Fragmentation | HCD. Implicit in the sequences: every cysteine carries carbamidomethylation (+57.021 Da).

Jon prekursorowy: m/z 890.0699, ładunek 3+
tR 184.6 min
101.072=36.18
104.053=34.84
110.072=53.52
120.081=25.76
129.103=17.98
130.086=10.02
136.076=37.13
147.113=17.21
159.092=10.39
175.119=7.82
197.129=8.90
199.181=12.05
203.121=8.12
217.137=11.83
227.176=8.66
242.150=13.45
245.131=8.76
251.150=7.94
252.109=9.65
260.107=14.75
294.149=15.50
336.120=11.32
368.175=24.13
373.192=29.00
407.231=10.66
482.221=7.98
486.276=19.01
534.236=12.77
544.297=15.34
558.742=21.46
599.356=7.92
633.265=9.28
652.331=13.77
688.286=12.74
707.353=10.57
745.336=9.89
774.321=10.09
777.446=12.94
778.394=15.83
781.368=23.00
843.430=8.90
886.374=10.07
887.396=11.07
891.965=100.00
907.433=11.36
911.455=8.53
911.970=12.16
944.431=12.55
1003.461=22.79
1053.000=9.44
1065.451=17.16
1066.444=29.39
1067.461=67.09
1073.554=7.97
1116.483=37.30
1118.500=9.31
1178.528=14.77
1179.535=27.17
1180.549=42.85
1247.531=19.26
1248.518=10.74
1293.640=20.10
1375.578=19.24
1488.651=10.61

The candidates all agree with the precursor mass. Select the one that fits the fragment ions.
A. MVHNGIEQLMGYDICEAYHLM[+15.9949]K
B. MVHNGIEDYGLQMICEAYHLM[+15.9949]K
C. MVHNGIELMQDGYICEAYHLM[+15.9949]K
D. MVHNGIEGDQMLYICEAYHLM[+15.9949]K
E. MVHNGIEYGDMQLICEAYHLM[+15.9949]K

The peptide is MVHNGIEYGDMQLICEAYHLM[+15.9949]K (E).

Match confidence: 0.99
Peak assignments: imm. Q at 101.072; imm. M at 104.053; imm. H at 110.072; y1-H2O at 129.103; y1-NH3 at 130.086; imm. Y at 136.076; y1 at 147.113; internal LI-CO at 199.181; a2 at 203.121; internal LI at 227.176; internal QL at 242.150; internal HL at 251.150; internal HN at 252.109; internal MQ at 260.107; y2 at 294.149; internal YGD at 336.120; b3 at 368.175; internal MQL at 373.192; y3 at 407.231; b4 at 482.221; internal MQLI at 486.276; y8++ at 534.236; y4 at 544.297; b10++ at 558.742; b6 at 652.331; b12++ at 688.286; y5 at 707.353; y6 at 778.394; b7 at 781.368; y7 at 907.433; b8 at 944.431; y8-CH4SO at 1003.461; y8 at 1067.461; b10 at 1116.483; b20-NH3++ at 1179.535; y9 at 1180.549; b11 at 1247.531; y10 at 1293.640; b12 at 1375.578; b13 at 1488.651